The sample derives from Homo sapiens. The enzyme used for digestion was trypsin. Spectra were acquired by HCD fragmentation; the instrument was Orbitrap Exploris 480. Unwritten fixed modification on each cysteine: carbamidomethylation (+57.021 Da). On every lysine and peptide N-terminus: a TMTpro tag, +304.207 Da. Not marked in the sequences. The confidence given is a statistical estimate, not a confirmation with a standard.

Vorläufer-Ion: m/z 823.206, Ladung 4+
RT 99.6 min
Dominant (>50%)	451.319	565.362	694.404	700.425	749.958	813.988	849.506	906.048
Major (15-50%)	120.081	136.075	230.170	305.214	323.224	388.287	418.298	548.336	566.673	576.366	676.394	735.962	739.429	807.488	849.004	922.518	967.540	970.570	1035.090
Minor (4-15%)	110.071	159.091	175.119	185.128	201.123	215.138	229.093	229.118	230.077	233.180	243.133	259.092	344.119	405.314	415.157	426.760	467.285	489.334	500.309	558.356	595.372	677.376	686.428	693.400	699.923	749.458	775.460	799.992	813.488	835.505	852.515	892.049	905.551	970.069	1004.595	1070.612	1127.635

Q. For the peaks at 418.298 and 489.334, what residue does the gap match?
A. Gap: 71.036 | Match: alanine (A) | Residue mass: 71.037

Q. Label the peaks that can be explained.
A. 136.075 -> Imm-Y; 185.128 -> internal AL; 201.123 -> internal LD-CO; 215.138 -> internal LE-CO; 229.093 -> internal NN; 229.118 -> internal LD; 230.077 -> internal ND; 243.133 -> internal LE; 259.092 -> internal EE; 305.214 -> intact tag; 344.119 -> internal NND; 415.157 -> internal ANND; 418.298 -> b1; 451.319 -> y1; 489.334 -> b2; 548.336 -> y2-NH3; 558.356 -> b3-H2O; 565.362 -> y2; 576.366 -> b3; 676.394 -> y3-H2O; 677.376 -> y3-NH3; 694.404 -> y3; 700.425 -> b7(2+); 739.429 -> b4; 749.958 -> b8(2+); 775.460 -> internal DKVQ; 807.488 -> y4; 813.988 -> b9(2+); 849.506 -> b10(2+); 852.515 -> b5; 906.048 -> b11(2+); 922.518 -> y5; 967.540 -> b6; 970.570 -> b12(2+); 1035.090 -> b13(2+); 1070.612 -> b14(2+); 1127.635 -> b15(2+)

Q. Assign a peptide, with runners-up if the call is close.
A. LASYLDKVQALEEANNDLENK [99%]

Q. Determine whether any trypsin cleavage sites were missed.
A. Uncut after K7; total 1.

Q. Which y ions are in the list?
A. y1, y2, y3, y4 and y5.

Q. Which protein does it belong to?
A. Keratin, type I cytoskeletal 9 (KRT9, P35527), residues 164 to 184.